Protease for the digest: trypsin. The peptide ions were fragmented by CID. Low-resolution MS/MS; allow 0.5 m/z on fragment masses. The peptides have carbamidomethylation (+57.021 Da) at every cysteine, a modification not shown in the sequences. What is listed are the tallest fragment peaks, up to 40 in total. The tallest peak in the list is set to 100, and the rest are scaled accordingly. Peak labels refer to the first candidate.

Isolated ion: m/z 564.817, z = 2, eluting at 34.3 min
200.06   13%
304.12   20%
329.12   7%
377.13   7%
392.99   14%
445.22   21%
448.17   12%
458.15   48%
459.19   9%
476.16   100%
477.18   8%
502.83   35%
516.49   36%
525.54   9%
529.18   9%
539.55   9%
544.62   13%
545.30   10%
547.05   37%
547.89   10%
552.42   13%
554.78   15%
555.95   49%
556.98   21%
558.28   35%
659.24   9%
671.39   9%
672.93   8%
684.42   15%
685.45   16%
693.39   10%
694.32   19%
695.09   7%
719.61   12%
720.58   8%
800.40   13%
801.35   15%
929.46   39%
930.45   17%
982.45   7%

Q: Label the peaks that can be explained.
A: 445.22 [y4]; 558.28 [y5]; 671.39 [y6]; 800.40 [y7]; 929.46 [y8]; 529.18 [y9++]; 200.06 [b2]; 329.12 [b3]; 458.15 [b4]; 684.42 [b6]; 982.45 [b9]; 555.95 [parent-H2O++]; 459.19 [b4 isotope]; 930.45 [y8 isotope]

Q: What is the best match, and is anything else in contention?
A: AQEELIQVAK
Match probability: 99%

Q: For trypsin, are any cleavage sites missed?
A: Missed cleavages: none.

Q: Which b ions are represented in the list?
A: b2, b3, b4, b6 and b9.

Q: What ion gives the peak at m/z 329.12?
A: The ion observed at m/z 329.12 is b3. It represents the first 3 residues (AQE), charge 1+.